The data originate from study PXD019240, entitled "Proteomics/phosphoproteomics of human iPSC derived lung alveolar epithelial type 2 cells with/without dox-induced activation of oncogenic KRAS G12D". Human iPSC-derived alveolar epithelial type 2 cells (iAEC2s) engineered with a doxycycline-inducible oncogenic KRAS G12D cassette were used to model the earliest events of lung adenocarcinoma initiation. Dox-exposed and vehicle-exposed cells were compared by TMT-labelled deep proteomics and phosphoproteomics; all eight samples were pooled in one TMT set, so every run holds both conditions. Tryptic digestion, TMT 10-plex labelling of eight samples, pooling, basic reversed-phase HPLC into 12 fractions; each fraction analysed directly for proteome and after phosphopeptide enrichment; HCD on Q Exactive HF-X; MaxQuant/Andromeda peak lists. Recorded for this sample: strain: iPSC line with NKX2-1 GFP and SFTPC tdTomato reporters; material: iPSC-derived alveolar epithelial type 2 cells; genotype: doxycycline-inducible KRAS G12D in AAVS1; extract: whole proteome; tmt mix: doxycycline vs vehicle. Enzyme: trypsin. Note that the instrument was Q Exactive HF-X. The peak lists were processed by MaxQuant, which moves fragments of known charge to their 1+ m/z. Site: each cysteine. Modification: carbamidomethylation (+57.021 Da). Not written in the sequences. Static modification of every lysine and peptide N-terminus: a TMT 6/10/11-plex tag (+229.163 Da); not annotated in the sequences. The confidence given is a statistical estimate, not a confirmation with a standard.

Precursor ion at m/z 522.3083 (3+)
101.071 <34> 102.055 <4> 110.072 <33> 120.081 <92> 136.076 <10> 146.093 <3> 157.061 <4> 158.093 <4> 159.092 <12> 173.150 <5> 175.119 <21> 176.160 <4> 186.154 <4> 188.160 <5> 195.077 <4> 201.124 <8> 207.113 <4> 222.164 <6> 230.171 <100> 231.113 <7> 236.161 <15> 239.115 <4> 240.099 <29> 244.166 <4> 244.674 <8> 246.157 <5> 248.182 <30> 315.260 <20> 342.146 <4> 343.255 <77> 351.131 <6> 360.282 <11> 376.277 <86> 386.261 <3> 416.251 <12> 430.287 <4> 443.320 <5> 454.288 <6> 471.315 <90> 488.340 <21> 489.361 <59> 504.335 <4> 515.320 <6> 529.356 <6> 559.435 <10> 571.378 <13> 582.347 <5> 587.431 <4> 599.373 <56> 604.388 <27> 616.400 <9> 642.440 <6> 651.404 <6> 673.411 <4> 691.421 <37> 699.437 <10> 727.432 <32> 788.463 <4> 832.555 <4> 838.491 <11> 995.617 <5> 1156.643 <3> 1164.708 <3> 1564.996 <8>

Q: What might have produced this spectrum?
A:
1) IQQQFSDLK, probability 99%

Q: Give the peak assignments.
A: 376.277 [y1]; 489.361 [y2]; 604.388 [y3]; 691.421 [y4]; 838.491 [y5]; 343.255 [b1]; 471.315 [b2]; 599.373 [b3]; 727.432 [b4]; 673.411 [y4-18]; 454.288 [b2-17]; 582.347 [b3-17]; 315.260 [a1]; 443.320 [a2]; 571.378 [a3]; 699.437 [a4]; 101.071 [imm Q]; 120.081 [imm F]; 230.171 [whole tag]

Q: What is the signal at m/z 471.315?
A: The annotation at m/z 471.315 is b2, which stands for the first 2 residues (IQ), charge 1+.